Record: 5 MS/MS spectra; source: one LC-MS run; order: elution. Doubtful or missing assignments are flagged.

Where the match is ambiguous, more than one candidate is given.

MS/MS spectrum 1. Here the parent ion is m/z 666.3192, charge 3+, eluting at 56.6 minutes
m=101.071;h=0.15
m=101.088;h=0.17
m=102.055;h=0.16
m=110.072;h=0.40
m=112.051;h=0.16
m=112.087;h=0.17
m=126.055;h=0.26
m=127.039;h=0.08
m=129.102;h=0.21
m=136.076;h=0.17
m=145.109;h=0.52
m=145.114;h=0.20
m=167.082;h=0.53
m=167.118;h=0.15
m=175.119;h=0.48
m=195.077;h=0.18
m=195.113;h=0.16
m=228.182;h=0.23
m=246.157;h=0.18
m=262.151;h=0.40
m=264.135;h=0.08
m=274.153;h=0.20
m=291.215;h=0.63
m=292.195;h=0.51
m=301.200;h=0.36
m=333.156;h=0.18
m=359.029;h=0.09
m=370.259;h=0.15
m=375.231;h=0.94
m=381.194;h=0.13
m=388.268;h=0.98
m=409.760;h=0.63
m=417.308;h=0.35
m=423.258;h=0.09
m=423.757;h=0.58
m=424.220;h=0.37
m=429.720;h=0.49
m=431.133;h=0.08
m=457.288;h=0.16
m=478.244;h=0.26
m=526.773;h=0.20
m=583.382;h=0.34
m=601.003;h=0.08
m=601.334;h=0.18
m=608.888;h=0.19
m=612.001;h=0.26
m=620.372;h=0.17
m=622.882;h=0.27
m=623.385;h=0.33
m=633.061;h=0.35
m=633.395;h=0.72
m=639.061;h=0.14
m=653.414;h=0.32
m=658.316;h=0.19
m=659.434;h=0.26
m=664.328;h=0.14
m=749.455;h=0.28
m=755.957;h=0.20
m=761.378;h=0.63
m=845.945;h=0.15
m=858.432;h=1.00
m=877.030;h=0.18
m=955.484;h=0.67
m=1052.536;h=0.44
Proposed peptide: [iTRAQ4plex]-K[iTRAQ4plex]PS[Phospho]PS[Phospho]PPPPTATESR
Assignment confidence: almost certain, 99%
Fragment annotation:
  175.119 y1
  262.151 y2
  664.328 y6
  761.378 y7
  381.194 y7^2+
  858.432 y8
  429.720 y8^2+
  955.484 y9
  478.244 y9^2+
  1052.536 y10
  526.773 y10^2+
  417.308 b1
  583.382 b3-H3PO4
  292.195 b3-H3PO4^2+
  424.220 b5-H3PO4^2+
  102.055 immonium E
  112.087 immonium R-NH3
  145.109 whole tag

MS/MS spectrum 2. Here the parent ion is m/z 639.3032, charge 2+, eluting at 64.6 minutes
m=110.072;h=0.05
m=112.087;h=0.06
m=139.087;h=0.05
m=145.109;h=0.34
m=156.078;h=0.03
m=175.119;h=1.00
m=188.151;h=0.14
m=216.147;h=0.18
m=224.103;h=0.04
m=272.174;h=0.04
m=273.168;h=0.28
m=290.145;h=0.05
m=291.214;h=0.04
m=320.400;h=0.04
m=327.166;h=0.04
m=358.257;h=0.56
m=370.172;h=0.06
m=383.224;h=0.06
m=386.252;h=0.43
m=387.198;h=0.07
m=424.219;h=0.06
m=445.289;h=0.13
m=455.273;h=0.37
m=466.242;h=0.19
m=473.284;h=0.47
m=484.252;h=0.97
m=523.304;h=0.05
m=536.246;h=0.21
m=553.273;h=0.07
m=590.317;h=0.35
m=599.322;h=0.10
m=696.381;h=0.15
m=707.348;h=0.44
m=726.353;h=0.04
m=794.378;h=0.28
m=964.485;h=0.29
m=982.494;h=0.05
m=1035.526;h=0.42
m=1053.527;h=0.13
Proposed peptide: [iTRAQ4plex]-AGLSPGS[Phospho]PPDR
Assignment confidence: almost certain, 99%
Fragment annotation:
  175.119 y1
  290.145 y2
  387.198 y3
  484.252 y4
  216.147 b1
  273.168 b2
  386.252 b3
  473.284 b4
  370.172 y3-NH3
  466.242 y4-H2O
  553.273 y5-H3PO4
  707.348 y7-H3PO4
  794.378 y8-H3PO4
  964.485 y10-H3PO4
  455.273 b4-H2O
  696.381 b7-H3PO4
  188.151 a1
  358.257 a3
  445.289 a4
  590.317 parent-H3PO4^2+
  112.087 immonium R-NH3
  145.109 whole tag

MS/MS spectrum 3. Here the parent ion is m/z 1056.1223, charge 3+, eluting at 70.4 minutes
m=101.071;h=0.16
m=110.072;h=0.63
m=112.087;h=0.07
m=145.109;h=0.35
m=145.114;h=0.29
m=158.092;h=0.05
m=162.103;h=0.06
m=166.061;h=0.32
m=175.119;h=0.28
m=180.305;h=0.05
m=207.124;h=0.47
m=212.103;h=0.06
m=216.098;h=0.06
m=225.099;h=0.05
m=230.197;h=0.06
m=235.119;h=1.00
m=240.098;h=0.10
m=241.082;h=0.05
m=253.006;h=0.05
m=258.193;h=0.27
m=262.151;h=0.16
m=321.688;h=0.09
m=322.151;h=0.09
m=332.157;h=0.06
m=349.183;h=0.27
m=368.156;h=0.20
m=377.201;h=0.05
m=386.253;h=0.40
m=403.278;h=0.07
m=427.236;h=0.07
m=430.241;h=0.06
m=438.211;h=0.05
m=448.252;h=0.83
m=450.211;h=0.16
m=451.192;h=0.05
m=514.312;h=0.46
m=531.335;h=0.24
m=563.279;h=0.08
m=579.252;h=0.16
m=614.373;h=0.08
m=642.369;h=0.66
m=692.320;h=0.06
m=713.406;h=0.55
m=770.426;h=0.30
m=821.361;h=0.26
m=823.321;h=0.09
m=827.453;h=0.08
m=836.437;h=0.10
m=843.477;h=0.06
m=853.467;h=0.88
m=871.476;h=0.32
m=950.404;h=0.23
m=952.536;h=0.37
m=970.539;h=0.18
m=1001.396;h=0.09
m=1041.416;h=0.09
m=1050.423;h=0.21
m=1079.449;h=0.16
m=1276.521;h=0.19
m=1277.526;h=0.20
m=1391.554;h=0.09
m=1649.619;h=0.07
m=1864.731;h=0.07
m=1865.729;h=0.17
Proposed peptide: [iTRAQ4plex]-IQQQAGTVPHSQEEDS[Phospho]QEEEEDVSSR
Assignment confidence: almost certain, 98%
Fragment annotation:
  175.119 y1
  262.151 y2
  349.183 y3
  448.252 y4
  563.279 y5
  692.320 y6
  821.361 y7
  950.404 y8
  1079.449 y9
  258.193 b1
  386.253 b2
  514.312 b3
  642.369 b4
  713.406 b5
  770.426 b6
  871.476 b7
  970.539 b8
  158.092 y1-NH3
  332.157 y3-NH3
  430.241 y4-H2O
  1276.521 y11-H3PO4
  1391.554 y12-H3PO4
  1864.731 y16-H3PO4
  1001.396 y17-H3PO4^2+
  853.467 b7-H2O
  952.536 b8-H2O
  230.197 a1
  614.373 a4
  843.477 a7
  207.124 int(PH-CO)
  216.098 int(SQ)
  225.099 int(HS)
  235.119 int(PH)
  322.151 int(PHS)
  450.211 int(PHSQ)
  579.252 int(PHSQE)
  101.071 immonium Q
  110.072 immonium H
  112.087 immonium R-NH3
  145.109 whole tag
  1277.526 y11-H3PO4 isotope

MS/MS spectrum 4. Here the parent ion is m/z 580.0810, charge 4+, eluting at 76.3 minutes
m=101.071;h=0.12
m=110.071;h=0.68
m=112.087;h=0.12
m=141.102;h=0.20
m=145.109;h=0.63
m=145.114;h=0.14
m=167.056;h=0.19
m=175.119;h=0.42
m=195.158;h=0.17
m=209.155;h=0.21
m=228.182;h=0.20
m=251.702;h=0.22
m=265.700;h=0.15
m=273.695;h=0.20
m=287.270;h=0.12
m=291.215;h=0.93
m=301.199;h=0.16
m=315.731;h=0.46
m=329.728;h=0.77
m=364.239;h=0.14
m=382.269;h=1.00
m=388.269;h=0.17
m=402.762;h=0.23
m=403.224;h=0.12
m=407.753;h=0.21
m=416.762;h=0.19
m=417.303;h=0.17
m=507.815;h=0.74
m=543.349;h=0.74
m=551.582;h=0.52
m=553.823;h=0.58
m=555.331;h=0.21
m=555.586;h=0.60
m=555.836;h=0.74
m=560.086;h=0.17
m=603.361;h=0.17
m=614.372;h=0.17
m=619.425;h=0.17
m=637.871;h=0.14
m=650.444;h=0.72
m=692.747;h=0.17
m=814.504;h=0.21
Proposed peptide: [iTRAQ4plex]-K[iTRAQ4plex]IQS[Phospho]SLSVNNDISK[iTRAQ4plex]K[iTRAQ4plex]
Assignment confidence: more likely than not, 75%
Also possible: [iTRAQ4plex]-K[iTRAQ4plex]IQSSLS[Phospho]VNNDISK[iTRAQ4plex]K[iTRAQ4plex] (less likely, 15%); [iTRAQ4plex]-K[iTRAQ4plex]IQSS[Phospho]LSVNNDISK[iTRAQ4plex]K[iTRAQ4plex] (less likely, 5%)
Fragment annotation for the leading candidate:
  291.215 y1
  650.444 y3
  382.269 y4^2+
  553.823 y7^2+
  603.361 y8^2+
  417.303 b1
  209.155 b1^2+
  265.700 b2^2+
  329.728 b3^2+
  273.695 y2-NH3^2+
  637.871 y9-H2O^2+
  364.239 b4-H3PO4^2+
  814.504 b5-H3PO4
  407.753 b5-H3PO4^2+
  507.815 b7-H3PO4^2+
  614.372 b9-H3PO4^2+
  555.586 parent-H3PO4^4+
  101.071 immonium Q
  145.109 whole tag
  555.836 parent-H3PO4^4+ isotope

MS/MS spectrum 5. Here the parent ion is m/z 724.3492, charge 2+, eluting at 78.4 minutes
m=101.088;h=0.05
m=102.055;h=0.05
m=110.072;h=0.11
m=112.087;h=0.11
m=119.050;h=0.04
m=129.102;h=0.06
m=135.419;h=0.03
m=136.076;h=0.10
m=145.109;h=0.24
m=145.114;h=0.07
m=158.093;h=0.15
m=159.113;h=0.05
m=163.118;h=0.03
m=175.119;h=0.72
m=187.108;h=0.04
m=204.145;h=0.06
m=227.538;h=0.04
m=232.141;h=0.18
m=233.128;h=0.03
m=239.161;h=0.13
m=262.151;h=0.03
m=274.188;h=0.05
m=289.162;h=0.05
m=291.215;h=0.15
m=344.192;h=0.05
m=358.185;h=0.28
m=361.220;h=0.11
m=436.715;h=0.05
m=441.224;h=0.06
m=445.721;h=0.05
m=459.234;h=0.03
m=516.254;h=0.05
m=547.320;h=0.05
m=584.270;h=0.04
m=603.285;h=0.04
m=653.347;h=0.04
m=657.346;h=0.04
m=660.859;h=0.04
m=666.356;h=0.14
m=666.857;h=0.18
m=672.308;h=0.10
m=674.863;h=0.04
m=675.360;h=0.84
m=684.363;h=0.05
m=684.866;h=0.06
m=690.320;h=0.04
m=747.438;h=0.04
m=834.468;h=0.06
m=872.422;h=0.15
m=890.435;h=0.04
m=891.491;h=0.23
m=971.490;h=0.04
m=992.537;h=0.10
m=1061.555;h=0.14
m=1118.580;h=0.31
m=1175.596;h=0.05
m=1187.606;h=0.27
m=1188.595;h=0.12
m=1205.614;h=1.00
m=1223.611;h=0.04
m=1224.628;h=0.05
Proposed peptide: [iTRAQ4plex]-SGS[Phospho]TGSSLSVSVR
Assignment confidence: almost certain, 99%
Fragment annotation:
  175.119 y1
  274.188 y2
  361.220 y3
  547.320 y5
  747.438 y7
  834.468 y8
  891.491 y9
  992.537 y10
  232.141 b1
  289.162 b2
  158.093 y1-NH3
  344.192 y3-NH3
  1061.555 y11-H3PO4
  1118.580 y12-H3PO4
  358.185 b3-H3PO4
  459.234 b4-H3PO4
  516.254 b5-H3PO4
  603.285 b6-H3PO4
  690.320 b7-H3PO4
  890.435 b9-H3PO4
  1175.596 b12-H3PO4
  204.145 a1
  675.360 parent-H3PO4^2+
  159.113 int(SV-CO)
  187.108 int(SV)
  112.087 immonium R-NH3
  145.109 whole tag

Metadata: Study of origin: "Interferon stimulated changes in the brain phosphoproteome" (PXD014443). Source organism: Mus musculus. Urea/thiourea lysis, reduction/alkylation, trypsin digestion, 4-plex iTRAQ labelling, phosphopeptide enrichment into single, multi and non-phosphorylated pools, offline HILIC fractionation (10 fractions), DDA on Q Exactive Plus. The sample: material: primary astrocytes; extract: singly phosphorylated peptides; fraction: 2. Proteins were digested with trypsin.